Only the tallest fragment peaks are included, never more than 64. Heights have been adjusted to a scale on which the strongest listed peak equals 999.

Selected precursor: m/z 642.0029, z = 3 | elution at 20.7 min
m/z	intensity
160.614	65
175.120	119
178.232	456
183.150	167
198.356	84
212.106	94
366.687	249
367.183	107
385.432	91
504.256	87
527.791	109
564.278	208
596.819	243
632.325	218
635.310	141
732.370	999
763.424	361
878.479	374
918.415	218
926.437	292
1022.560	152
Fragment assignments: 175.120 y1 | 183.150 a2 | 366.687 y7 2+ | 564.278 y5 | 596.819 b11 2+ | 635.310 y6 | 732.370 y7 | 878.479 b8 | 918.415 y9
Leading candidate: PLARPIDDKGEPASNSTR - good
Monoisotopic mass: 1922.9810 Da; Mass error: +3.0 ppm; Share of listed intensity explained: 56%; Bond coverage: 6 of 17; From protein: ATP synthase subunit alpha, chloroplastic (atpA, M9PQN6); Location: 111-128; Neutral mass: 1922.987 Da

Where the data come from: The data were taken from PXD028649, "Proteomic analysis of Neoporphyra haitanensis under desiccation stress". organism=Pyropia haitanensis. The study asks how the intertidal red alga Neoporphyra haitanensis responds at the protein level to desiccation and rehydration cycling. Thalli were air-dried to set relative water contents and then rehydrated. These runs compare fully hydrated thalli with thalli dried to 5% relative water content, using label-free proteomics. Sample details: material: thalli; treatment: hydrated (control). The digest was prepared with trypsin. Which instrument and fragmentation? Orbitrap Fusion Lumos and HCD.